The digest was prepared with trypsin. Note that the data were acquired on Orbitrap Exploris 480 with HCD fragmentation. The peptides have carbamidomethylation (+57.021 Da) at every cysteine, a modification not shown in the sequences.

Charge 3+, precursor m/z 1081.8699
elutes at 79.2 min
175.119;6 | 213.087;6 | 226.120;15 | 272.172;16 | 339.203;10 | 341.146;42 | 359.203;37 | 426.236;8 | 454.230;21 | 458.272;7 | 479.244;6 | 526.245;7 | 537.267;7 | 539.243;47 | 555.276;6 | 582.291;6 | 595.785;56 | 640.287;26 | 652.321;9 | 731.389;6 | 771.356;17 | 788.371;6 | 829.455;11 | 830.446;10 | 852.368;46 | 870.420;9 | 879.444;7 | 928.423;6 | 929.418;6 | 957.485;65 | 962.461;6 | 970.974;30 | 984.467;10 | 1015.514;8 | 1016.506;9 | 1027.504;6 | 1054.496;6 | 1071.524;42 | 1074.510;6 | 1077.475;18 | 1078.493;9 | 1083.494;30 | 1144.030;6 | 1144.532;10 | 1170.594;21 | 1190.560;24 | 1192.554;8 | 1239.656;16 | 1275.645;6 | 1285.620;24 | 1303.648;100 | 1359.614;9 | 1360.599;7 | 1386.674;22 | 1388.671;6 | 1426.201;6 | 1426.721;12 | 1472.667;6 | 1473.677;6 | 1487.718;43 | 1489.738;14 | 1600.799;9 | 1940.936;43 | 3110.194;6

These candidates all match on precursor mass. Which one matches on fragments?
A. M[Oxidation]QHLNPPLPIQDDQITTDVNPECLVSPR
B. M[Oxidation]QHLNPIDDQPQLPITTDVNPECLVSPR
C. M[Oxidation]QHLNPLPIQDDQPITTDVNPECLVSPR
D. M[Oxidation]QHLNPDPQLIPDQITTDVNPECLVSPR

Candidate D. Ion types: b and y; matched: 15 for A, 15 for B, 19 for C and 24 for D.

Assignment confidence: confident, 99%
Peak annotations:
ion	m/z
y1	175.119
PD internal	213.087
PQ internal	226.120
y2	272.172
PQL internal	339.203
DPQ internal	341.146
y3	359.203
DPQL internal	454.230
y4	458.272
y8^2	479.244
b4	526.245
b9^2	539.243
PDQIT internal	555.276
b10^2	595.785
b5	640.287
b11^2	652.321
y6	731.389
b7-64	788.371
b7	852.368
b15-17^2	870.420
y8	957.485
y17-17^2	962.461
y17^2	970.974
y9-17	1054.496
y9	1071.524
b9	1077.475
y10	1170.594
b10	1190.560
b11-64	1239.656
a11	1275.645
y11	1285.620
b11	1303.648
y12	1386.674
y13	1487.718
y14	1600.799
y17	1940.936